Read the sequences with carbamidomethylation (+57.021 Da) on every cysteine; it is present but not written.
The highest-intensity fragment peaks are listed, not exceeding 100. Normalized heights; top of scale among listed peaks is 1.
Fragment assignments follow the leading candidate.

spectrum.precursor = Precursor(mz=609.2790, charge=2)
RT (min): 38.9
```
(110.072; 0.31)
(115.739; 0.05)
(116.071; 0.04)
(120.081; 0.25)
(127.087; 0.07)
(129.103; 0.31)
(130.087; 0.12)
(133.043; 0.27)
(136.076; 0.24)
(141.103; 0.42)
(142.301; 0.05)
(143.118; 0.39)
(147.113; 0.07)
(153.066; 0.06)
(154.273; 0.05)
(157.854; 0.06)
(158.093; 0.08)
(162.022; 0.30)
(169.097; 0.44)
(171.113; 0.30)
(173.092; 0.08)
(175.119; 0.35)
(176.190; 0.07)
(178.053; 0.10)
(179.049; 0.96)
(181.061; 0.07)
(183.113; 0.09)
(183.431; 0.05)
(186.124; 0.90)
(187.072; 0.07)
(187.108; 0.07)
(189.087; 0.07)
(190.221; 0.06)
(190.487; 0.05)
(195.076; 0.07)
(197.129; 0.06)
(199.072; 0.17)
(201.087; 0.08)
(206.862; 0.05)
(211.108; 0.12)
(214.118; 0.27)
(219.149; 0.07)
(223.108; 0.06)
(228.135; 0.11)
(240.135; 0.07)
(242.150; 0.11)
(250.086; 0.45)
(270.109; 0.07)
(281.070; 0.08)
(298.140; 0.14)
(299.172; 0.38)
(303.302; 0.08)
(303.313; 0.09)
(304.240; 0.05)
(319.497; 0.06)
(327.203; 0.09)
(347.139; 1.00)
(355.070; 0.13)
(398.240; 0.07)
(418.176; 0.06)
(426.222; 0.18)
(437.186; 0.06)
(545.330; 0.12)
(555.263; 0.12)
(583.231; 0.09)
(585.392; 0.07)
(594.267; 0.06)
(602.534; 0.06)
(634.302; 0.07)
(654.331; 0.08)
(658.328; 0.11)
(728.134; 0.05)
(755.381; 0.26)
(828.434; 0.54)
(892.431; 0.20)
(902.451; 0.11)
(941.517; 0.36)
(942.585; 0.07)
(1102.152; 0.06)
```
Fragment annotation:
  179.05 y1+
  250.09 y2+
  347.14 y3+
  418.18 y4+
  171.11 b2+
  299.17 b3+
  398.24 b4+
  143.12 a2+
  240.14 internal-APA
  298.14 internal-EAP
  133.04 immonium C(cam)
Possible identities:
  GLQVEGSEAPAC, firm
Calculated monoisotopic mass: 1216.5394 Da | Precursor error: +3.3 ppm | Share of listed intensity explained: 30% | Protein match: Thimet oligopeptidase (Thop1, Q8C1A5) | Protein positions: 676-687 | Taxon: Mus musculus | Order taken from the database: G1-L2, E5-E8

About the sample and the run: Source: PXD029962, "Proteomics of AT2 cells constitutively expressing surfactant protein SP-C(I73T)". Taxon: Mus musculus. Protease: trypsin. Mass spectrometer Q Exactive HF, fragmentation HCD.